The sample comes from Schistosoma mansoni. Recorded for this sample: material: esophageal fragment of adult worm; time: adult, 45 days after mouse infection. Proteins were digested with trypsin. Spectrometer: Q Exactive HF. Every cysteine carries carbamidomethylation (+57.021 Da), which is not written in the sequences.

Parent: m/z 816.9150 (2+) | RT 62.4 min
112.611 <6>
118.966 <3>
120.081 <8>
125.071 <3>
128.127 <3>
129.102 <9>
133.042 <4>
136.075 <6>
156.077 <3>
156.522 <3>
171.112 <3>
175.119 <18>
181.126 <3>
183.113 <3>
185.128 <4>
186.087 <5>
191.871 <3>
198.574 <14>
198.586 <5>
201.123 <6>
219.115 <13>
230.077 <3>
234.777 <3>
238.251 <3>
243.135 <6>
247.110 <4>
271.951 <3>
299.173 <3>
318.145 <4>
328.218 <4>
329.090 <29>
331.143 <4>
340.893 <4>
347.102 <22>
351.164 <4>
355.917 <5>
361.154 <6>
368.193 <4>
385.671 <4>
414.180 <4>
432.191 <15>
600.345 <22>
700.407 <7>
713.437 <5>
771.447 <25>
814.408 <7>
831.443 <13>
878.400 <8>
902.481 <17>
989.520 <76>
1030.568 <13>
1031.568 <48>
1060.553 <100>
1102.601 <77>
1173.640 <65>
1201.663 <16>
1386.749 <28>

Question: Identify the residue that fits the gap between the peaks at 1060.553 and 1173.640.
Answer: A gap of 113.087 fits leucine or isoleucine (L/I), residue mass 113.084.

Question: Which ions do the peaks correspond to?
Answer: 175.119 (y(1) +R); 700.407 (y(6)); 771.447 (y(7) +A); 902.481 (y(8) +M); 989.520 (y(9) +S); 1060.553 (y(10) +A); 1173.640 (y(11) +L); 347.102 (b(3) +EGC); 329.090 (b(3)-H2O); 171.112 (GL internal); 185.128 (LA internal); 186.087 (QG internal); 299.173 (QGL internal); 331.143 (GCL internal); 133.042 (Imm-C(cam))

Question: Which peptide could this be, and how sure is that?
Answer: EGCLLASMAQQGLVR (confidence 99%)
Probably mixed in: M[Oxidation]VNAVATVQNVIMAR (2+, m/z 816.93): 247.110 (b(2)); 361.154 (b(3)); 432.191 (b(4)); 1031.568 (y(9)); 1102.601 (y(10)); 1201.663 (y(11)); 1386.749 (y(13))